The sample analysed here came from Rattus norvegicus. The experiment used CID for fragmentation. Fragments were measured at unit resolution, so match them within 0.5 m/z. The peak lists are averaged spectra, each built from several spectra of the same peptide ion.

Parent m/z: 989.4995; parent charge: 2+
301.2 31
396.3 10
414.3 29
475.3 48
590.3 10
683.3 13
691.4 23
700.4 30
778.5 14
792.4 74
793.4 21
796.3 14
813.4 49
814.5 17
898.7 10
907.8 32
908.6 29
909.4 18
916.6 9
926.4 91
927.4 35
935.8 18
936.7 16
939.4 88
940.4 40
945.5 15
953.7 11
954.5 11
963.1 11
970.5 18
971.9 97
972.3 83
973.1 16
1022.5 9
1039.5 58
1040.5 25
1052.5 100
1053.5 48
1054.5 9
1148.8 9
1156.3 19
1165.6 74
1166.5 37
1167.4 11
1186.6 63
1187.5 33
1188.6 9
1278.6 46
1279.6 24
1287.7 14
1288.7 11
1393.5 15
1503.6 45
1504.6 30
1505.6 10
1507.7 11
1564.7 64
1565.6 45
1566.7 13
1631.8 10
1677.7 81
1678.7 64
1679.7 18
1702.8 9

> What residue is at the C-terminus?
The residue is lysine (K).

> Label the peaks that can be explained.
y_5	475.3
y_6	590.3
y_7	691.4
y_8	792.4
y_9	939.4
y_10	1052.5
y_11	1165.6
y_12	1278.6
y_13	1393.5
y_14	1507.7
y_15	1564.7
y_16	1677.7
b_2	301.2
b_3	414.3
b_6	700.4
b_7	813.4
b_8	926.4
b_9	1039.5
b_10	1186.6
b_11	1287.7
b_13	1503.6
b_15	1631.8
b_16	1702.8
b_17++	916.6
b_3-H2O	396.3
b_6-NH3	683.3
b_7-NH3	796.3
b_9-NH3	1022.5
y_8 isotope	793.4
b_7 isotope	814.5
b_8 isotope	927.4
y_9 isotope	940.4
b_9 isotope	1040.5
y_10 isotope	1053.5
y_11 isotope	1166.5
b_10 isotope	1187.5
y_12 isotope	1279.6
b_11 isotope	1288.7
b_13 isotope	1504.6
y_15 isotope	1565.6
y_16 isotope	1678.7

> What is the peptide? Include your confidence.
* YHLGNDIILFTTDGAAEK, 99%